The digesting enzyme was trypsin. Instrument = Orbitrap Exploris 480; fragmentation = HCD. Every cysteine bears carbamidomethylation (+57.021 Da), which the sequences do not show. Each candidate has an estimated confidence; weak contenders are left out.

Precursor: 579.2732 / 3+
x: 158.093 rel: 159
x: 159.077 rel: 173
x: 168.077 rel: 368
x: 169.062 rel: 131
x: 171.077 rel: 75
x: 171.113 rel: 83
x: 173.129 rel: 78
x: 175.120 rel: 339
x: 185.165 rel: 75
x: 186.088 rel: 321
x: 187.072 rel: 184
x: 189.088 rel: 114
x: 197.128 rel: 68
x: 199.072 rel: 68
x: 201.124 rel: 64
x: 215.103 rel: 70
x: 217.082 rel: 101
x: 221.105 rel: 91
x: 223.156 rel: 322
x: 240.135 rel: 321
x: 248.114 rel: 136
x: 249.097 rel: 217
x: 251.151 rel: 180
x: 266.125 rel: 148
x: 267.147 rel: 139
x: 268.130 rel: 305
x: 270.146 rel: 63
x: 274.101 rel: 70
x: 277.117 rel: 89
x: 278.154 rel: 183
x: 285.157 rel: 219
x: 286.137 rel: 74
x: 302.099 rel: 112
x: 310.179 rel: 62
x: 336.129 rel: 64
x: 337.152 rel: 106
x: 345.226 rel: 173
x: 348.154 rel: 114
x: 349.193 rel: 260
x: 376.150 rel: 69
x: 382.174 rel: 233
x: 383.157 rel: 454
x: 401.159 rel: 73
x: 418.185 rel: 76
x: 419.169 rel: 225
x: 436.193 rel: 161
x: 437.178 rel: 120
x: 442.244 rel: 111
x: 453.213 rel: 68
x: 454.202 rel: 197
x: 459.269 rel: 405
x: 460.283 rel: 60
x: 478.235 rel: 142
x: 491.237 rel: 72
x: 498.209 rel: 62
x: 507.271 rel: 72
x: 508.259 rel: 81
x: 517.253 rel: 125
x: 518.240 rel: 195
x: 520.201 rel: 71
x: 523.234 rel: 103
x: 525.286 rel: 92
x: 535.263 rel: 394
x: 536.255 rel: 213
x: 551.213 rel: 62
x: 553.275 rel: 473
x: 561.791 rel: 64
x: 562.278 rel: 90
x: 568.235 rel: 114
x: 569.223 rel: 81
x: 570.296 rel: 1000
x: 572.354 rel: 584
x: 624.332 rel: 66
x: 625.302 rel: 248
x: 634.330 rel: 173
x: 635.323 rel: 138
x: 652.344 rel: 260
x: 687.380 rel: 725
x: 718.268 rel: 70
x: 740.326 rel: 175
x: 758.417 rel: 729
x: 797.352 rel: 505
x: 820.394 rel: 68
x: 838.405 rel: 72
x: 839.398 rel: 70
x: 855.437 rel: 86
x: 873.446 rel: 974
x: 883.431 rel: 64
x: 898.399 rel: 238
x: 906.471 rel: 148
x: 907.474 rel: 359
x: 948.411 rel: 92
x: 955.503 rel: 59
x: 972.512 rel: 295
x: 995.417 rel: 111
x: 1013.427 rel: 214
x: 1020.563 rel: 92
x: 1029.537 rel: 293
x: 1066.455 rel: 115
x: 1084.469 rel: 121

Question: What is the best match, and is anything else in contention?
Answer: QHSTVVADTGDFEAMK
Reliability: high, 99%

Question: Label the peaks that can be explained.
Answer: 278.154 y2, 349.193 y3, 478.235 y4, 625.302 y5, 740.326 y6, 797.352 y7, 898.399 y8, 1013.427 y9, 1084.469 y10, 266.125 b2, 454.202 b4, 553.275 b5, 652.344 b6, 838.405 b8, 995.417 y9-H2O, 498.209 y9-H2O++, 1066.455 y10-H2O, 248.114 b2-H2O, 249.097 b2-NH3, 336.129 b3-NH3, 168.077 b3-H2O++, 436.193 b4-H2O, 437.178 b4-NH3, 535.263 b5-H2O, 634.330 b6-H2O, 635.323 b6-NH3, 820.394 b8-H2O, 348.154 int(FEA)
Probable co-eluting peptide: QGVDADINGLR (2+), giving 175.120 y1, 186.088 b2, 285.157 b3, 345.226 y3, 459.269 y4, 572.354 y5, 687.380 y6, 758.417 y7, 873.446 y8, 972.512 y9, 1029.537 y10